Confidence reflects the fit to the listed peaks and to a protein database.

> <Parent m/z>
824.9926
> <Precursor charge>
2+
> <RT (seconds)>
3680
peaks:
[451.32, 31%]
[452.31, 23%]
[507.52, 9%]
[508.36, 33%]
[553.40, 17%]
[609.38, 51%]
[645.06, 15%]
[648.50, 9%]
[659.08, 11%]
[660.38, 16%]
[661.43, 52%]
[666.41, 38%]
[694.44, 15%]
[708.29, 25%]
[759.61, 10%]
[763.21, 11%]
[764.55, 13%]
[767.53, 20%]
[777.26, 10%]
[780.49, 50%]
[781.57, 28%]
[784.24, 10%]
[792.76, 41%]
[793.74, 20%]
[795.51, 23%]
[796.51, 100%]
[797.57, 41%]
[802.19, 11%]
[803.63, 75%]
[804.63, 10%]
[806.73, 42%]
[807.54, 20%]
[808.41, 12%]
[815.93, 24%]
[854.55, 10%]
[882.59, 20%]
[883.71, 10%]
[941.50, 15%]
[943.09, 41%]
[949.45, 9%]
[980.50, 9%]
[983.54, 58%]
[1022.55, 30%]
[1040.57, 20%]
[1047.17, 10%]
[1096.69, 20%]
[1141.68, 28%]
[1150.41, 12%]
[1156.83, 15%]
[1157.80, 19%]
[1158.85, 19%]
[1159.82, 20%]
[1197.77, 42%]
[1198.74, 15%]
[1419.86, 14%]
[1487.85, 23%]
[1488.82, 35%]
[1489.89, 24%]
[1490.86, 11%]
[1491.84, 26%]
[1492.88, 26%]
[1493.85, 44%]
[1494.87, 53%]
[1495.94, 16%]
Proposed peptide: (tmtpro)-FTITSSVTGK(tmtpro) [99%]
Modifications: a TMTpro tag on the N-terminus and a TMTpro tag on K10
Formula: C62[13C]14H127N13[15N]4O22
Share of listed intensity explained: 32%
Bonds covered: 9 of 9
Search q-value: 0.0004
Protein match: FERM and PDZ domain-containing protein 2 (FRMPD2, Q68DX3)
Protein positions: 603-612
Residues whose order the peaks leave open: none
Annotation: y7 at 983.54 | y3 at 609.38 | y9 at 1197.77 | b3 at 666.41 | y2 at 508.36 | y1 at 451.32 | b7-H2O at 1022.55 | b8 at 1141.68 | precursor-H2O^2+ at 815.93 | y5 at 795.51 | b1 at 452.31 | b4 at 767.53 | y6 at 882.59 | b7 at 1040.57 | y8 at 1096.69 | b2 at 553.40 | b6 at 941.50 | b5 at 854.55 | y6 iso1 at 883.71 | b3-H2O at 648.50

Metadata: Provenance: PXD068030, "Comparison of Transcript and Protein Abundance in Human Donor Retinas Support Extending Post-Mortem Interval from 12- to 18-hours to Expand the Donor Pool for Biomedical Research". Species sampled: Homo sapiens. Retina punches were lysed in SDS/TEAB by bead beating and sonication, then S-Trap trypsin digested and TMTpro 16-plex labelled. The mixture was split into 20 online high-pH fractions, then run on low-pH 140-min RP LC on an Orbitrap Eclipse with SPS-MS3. The enzyme used for digestion was trypsin. Acquired on Orbitrap Eclipse with CID. Low-resolution MS/MS; allow 0.5 m/z on fragment masses.